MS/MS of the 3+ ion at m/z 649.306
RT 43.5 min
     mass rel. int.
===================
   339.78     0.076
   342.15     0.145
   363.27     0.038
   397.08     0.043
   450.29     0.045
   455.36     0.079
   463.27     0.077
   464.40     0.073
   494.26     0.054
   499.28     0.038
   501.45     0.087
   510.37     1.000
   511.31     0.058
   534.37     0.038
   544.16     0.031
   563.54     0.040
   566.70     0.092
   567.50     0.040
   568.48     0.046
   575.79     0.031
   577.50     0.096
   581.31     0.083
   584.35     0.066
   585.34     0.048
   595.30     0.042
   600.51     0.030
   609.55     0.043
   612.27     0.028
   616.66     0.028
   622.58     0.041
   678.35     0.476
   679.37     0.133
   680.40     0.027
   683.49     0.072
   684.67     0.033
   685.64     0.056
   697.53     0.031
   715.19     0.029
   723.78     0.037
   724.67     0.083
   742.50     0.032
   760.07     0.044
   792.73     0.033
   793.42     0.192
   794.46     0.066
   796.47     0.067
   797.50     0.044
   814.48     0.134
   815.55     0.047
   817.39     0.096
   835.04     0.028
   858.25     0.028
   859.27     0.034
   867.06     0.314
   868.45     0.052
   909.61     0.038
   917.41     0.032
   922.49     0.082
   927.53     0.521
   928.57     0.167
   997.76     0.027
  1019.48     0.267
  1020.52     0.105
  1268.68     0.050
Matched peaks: 363.27 is y3, 455.36 is b5, 494.26 is y4, 501.45 is y9-H2O++, 510.37 is y9++, 566.70 is y10++, 577.50 is b11++, 581.31 is y5, 584.35 is b6, 678.35 is y6, 679.37 is y6 isotope, 683.49 is b13++, 793.42 is y7, 794.46 is y7 isotope, 796.47 is b8-H2O, 814.48 is b8, 815.55 is b8 isotope, 922.49 is y8, 927.53 is b9, 928.57 is b9 isotope, 1019.48 is y9, 1020.52 is y9 isotope, 1268.68 is b12
Peptide: TKGPAETELPEDPSMMGR, 99%
Mods: none; Theoretical neutral mass: 1944.8921 Da; Matched intensity: 65%; Bond coverage: 10 of 17; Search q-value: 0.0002; Precursor neutral mass: 1944.896 Da; Order taken from the database: T1-A5, T7-E8, M16-R18

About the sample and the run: Species in the dataset: Mus musculus and Rattus norvegicus. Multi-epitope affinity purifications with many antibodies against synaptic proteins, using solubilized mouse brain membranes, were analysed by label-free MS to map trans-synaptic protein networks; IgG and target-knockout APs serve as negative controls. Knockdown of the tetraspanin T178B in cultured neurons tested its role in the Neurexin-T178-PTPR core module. Sample details: material: brain membrane fraction; treatment: affinity purification with anti-NRX1-3; method: Orbitrap Elite, CID top10. The proteins underwent trypsin digestion. The fragments were produced by CID. Fragment tolerance: 0.5 m/z.